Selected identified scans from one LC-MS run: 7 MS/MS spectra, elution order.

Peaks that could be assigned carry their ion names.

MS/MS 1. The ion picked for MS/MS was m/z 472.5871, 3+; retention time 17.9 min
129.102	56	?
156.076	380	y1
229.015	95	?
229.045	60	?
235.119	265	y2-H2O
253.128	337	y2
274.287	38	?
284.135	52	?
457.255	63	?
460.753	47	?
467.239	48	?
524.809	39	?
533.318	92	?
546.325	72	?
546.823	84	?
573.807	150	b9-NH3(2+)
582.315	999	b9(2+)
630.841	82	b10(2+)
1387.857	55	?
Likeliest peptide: KDREILRHDPH, probability 90%

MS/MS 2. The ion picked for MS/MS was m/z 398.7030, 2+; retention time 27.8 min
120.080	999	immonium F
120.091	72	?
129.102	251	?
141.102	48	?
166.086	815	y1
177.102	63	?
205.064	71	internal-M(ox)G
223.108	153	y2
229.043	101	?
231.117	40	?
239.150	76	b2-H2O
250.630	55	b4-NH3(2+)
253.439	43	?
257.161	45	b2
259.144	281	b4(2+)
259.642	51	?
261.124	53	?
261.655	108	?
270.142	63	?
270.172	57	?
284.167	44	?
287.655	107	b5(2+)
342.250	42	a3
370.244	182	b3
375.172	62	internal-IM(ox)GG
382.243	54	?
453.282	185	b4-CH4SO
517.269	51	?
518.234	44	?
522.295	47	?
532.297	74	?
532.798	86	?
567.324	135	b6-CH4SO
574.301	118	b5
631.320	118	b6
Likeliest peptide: KQIM(ox)GGF, probability 99%

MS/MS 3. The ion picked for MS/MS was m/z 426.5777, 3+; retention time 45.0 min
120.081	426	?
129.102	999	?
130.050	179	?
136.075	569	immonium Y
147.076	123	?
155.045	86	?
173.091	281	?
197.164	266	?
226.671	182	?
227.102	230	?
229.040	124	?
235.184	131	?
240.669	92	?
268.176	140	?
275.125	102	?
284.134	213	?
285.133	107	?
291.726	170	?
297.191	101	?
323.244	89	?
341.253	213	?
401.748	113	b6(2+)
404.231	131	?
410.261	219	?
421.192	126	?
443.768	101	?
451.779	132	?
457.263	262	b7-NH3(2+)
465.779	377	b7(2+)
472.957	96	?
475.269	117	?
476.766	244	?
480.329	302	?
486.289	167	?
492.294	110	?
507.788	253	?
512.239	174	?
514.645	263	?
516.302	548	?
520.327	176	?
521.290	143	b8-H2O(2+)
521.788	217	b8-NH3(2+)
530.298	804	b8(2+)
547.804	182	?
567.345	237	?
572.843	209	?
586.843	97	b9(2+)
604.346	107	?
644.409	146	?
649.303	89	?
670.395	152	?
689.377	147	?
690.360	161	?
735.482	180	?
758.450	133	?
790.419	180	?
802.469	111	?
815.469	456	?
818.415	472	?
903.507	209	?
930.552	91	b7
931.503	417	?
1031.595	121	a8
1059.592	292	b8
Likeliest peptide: KLQLRYQEIS, probability 90%

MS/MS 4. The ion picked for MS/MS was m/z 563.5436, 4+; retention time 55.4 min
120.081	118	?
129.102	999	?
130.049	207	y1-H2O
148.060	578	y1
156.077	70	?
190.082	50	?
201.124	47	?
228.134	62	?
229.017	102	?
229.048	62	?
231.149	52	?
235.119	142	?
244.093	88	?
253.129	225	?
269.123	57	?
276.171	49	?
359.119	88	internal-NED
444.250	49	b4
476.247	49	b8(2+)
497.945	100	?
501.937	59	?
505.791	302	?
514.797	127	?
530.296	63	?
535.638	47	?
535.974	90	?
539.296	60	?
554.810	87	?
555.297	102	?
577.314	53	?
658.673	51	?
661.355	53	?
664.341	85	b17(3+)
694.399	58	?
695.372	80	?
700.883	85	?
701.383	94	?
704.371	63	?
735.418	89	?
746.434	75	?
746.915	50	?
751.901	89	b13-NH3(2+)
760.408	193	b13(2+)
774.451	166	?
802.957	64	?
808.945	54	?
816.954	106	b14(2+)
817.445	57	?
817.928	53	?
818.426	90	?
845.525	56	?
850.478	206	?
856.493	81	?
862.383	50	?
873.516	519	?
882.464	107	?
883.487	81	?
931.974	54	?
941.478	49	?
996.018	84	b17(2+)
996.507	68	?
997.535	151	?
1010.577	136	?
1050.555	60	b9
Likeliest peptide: KVSELHQEVKNNLLNEDLE, probability 90%
Likely interfering peptide: KFGTINIVHP (2+), giving 253.13 is y2, 276.17 is b2, 774.45 is b7, 850.48 is y8, 873.52 is b8, 1010.58 is b9

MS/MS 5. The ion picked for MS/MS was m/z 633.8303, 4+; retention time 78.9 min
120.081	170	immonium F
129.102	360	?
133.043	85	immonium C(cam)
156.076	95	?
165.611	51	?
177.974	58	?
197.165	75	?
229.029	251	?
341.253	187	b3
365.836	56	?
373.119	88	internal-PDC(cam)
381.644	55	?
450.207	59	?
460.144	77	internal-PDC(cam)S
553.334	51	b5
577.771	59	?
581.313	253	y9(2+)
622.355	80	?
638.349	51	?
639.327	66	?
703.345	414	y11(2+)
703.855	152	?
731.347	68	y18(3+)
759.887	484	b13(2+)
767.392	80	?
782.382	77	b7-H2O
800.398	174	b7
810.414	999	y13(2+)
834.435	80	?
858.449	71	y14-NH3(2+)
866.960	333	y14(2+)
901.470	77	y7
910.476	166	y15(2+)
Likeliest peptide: KVIPDC(cam)SLTLEDFLRYRHQAA, probability 90%

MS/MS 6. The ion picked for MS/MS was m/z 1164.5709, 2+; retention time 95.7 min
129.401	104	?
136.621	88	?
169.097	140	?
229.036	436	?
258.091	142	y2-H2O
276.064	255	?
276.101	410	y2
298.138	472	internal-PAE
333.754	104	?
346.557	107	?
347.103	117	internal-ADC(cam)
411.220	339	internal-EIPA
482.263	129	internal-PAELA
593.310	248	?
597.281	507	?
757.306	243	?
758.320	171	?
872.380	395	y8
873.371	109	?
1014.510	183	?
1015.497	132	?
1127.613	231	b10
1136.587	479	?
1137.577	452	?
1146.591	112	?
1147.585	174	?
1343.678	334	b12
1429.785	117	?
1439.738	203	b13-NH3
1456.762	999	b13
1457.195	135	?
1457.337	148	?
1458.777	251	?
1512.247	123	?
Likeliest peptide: KTLDLSNNQLSEIPAELADC(cam)P, probability 90%

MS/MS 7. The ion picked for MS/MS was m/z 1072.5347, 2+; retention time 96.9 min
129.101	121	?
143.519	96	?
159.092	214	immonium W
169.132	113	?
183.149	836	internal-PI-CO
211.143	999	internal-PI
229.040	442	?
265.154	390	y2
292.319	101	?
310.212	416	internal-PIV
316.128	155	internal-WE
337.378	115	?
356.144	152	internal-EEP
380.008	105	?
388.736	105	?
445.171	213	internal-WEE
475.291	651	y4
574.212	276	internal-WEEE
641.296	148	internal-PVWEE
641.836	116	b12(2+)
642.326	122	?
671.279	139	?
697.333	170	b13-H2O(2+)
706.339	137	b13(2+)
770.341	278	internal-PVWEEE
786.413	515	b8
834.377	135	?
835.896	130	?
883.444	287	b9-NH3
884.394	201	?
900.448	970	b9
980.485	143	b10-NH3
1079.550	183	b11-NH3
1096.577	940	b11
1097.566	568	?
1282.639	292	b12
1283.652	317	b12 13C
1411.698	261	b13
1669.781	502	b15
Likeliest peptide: KTSQGNAVNPVWEEEPIVF, probability 90%

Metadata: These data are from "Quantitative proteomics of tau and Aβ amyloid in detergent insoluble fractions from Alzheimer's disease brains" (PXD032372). The sample was obtained from Homo sapiens. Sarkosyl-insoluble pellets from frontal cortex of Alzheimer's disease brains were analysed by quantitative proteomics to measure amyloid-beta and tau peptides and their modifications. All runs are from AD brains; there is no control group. Sample conditions: material: frontal cortex; clinical group: Alzheimer's disease. Proteins were digested with Lys-N. Peptides were fragmented with HCD and the spectra were recorded on Orbitrap Eclipse.